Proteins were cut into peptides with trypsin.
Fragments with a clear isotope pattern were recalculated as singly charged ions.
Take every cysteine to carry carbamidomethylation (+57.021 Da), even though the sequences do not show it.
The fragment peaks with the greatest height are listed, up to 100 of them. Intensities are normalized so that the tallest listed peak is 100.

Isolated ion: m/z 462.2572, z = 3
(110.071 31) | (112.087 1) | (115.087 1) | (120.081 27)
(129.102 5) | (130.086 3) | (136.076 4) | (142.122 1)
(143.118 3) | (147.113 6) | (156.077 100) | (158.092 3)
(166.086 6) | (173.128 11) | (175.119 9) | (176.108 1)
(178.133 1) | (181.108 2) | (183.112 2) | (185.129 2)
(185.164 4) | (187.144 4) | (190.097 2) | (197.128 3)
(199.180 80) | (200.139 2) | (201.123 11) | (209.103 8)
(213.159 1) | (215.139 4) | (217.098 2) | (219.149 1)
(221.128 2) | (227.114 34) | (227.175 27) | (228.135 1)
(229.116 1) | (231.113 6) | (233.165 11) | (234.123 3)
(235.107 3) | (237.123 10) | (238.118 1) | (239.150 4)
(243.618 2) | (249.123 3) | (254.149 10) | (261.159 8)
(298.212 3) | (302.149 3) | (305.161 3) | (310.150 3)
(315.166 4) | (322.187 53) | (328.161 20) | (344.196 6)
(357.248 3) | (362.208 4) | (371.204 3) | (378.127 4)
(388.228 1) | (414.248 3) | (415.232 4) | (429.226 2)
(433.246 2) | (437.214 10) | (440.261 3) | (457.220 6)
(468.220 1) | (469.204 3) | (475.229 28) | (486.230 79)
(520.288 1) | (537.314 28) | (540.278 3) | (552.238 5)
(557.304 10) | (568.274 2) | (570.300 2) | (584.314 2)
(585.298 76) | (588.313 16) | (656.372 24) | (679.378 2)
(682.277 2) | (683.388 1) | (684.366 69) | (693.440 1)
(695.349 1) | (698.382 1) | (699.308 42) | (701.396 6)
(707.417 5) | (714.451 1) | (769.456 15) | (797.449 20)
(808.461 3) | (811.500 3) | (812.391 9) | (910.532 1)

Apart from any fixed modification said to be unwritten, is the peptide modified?
No.

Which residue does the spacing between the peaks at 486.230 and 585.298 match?
Here the gap is 99.068, a match for valine (V) with its residue mass of 99.068.

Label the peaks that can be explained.
156.077,y(1)
227.114,y(2)
328.161,y(3)
475.229,y(4)
238.118,y(4)^2
588.313,y(5)
701.396,y(6)
371.204,b(3)
486.230,b(4)
243.618,b(4)^2
585.298,b(5)
684.366,b(6)
797.449,b(7)
910.532,b(8)
209.103,y(2)-H2O
310.150,y(3)-H2O
457.220,y(4)-H2O
570.300,y(5)-H2O
683.388,y(6)-H2O
239.150,b(2)-NH3
120.081,b(2)-NH3^2
468.220,b(4)-H2O
469.204,b(4)-NH3
235.107,b(4)-NH3^2
568.274,b(5)-NH3
557.304,a(5)
656.372,a(6)
769.456,a(7)
185.164,int. VI-CO
199.180,int. IL-CO
213.159,int. VI
221.128,int. FT-CO
227.175,int. IL
231.113,int. FT-H2O
233.165,int. LF-CO
249.123,int. FT
261.159,int. LF
344.196,int. LFT-H2O
362.208,int. LFT
433.246,int. LFTA
110.071,H immonium
112.087,R-NH3 immonium

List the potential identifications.
VRDDVVILFTAH 0.99

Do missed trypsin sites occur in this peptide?
No cut occurred after R2, so the count is 1.

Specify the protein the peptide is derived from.
Ferrochelatase (LOC118281195, A0A9R0E206, Spodoptera frugiperda), residues 216 to 227 (shared; other genes: 1).